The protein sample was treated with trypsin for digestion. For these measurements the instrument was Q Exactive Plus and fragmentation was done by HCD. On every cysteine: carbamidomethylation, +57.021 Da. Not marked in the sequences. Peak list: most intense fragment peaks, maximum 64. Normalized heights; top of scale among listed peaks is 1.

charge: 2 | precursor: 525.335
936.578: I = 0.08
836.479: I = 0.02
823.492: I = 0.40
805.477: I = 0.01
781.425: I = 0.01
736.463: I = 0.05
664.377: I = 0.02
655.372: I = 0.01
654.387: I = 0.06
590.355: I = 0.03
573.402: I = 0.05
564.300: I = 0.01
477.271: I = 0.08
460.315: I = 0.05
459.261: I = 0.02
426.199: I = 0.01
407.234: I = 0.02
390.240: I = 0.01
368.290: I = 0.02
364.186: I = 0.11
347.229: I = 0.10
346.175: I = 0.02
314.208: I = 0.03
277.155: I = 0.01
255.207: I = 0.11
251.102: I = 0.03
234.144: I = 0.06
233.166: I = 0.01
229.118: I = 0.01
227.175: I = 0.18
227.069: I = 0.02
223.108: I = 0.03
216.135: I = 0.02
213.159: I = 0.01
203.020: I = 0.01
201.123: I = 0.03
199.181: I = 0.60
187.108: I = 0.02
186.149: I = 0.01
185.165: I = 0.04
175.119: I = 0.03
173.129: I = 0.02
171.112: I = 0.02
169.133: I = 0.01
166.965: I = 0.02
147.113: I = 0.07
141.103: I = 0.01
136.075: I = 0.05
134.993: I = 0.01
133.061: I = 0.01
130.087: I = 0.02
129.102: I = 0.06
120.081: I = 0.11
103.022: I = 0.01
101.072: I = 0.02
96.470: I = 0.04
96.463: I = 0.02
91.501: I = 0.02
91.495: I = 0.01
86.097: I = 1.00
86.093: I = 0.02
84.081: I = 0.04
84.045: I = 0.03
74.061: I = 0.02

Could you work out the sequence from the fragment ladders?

At charge 2+, a precursor m/z of 525.335 gives a neutral mass of 1048.655 Da.

The y ions, taken from the C-terminus, build up from water plus a proton (19.018):
y1 147.113: +128.095 = K
y2 234.144: +87.031 = S
y3 347.229: +113.085 = L/I
y4 460.315: +113.086 = L/I
y5 573.402: +113.087 = L/I
y6 736.463: +163.061 = Y
y7 823.492: +87.029 = S
y8 936.578: +113.086 = L/I
MH+ exceeds the last y ion by 113.08, corresponding to L/I

b series, N-terminal residue first, counted from a proton (1.007):
b2 227.175: +226.168 = possibly L/I + L/I
b3 314.208: +87.033 = S
b4 477.271: +163.063 = Y
b5 590.355: +113.084 = L/I

This spectrum was matched to LLSYLILSK, which has a computed mass of 1048.653 Da. The ladders do not distinguish L from I.

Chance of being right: 99%
What each peak is: imm. K-NH3 (84.081), imm. L/I (86.097), y1-H2O (129.102), y1-NH3 (130.087), imm. Y (136.075), y1 (147.113), internal LS-CO (173.129), a2 (199.181), internal LS (201.123), y2-H2O (216.135), internal SY-CO (223.108), b2 (227.175), y2 (234.144), internal SY (251.102), internal YL (277.155), b3 (314.208), internal LSY-H2O (346.175), y3 (347.229), internal LSY (364.186), internal YLI (390.240), b4-H2O (459.261), y4 (460.315), b4 (477.271), y5 (573.402), b5 (590.355), y6 (736.463), y7-H2O (805.477), y7 (823.492), y8 (936.578)